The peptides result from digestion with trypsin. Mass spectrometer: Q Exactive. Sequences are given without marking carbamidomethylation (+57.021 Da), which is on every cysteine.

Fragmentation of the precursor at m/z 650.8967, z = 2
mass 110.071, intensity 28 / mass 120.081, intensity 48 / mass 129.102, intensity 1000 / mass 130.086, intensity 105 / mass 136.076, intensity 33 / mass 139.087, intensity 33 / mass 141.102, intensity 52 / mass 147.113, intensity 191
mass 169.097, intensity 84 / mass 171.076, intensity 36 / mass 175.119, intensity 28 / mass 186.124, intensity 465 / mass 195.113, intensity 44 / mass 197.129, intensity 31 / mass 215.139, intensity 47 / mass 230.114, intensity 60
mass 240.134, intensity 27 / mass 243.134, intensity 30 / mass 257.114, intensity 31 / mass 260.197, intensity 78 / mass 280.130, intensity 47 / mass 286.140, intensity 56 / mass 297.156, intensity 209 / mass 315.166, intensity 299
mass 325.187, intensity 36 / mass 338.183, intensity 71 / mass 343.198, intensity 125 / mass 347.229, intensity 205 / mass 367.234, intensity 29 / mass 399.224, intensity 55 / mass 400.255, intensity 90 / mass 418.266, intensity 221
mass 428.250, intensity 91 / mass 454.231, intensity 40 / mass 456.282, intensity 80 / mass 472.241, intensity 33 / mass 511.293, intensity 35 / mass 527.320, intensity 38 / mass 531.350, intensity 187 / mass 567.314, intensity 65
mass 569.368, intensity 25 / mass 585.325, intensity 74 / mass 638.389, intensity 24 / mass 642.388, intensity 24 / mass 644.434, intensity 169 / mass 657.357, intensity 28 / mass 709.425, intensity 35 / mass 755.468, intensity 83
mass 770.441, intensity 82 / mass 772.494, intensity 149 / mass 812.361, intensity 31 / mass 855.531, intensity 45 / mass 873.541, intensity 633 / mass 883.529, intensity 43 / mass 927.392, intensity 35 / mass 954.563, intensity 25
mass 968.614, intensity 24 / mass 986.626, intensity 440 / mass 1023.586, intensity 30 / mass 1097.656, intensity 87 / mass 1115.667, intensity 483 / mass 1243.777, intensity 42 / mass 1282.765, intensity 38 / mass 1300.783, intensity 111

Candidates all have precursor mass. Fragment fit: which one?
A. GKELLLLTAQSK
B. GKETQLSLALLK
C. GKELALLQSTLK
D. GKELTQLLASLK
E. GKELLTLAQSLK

D
In terms of matched b and y ions, the counts are 8 for A, 9 for B, 9 for C, 17 for D and 13 for E.

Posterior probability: 99%
Assigned peaks: y1 (147.113), y2 (260.197), y3 (347.229), y4 (418.266), y5 (531.350), y6 (644.434), y7 (772.494), y8 (873.541), y9 (986.626), y10 (1115.667), b2 (186.124), b3 (315.166), b4 (428.250), b6 (657.357), b7 (770.441), b8 (883.529), b9 (954.563), y1-H2O (129.102), y1-NH3 (130.086), y4-H2O (400.255), y7-NH3 (755.468), y8-H2O (855.531), y9-H2O (968.614), y10-H2O (1097.656), b2-NH3 (169.097), b3-H2O (297.156), b5-H2O (511.293), b10-H2O (1023.586), precursor-NH3(2+) (642.388), precursor (1300.783), internal LT-H2O (197.129), internal LT (215.139), internal TQ (230.114), internal EL (243.134), internal LTQ-H2O (325.187), internal LTQ (343.198), internal LTQL (456.282), internal ELTQ (472.241)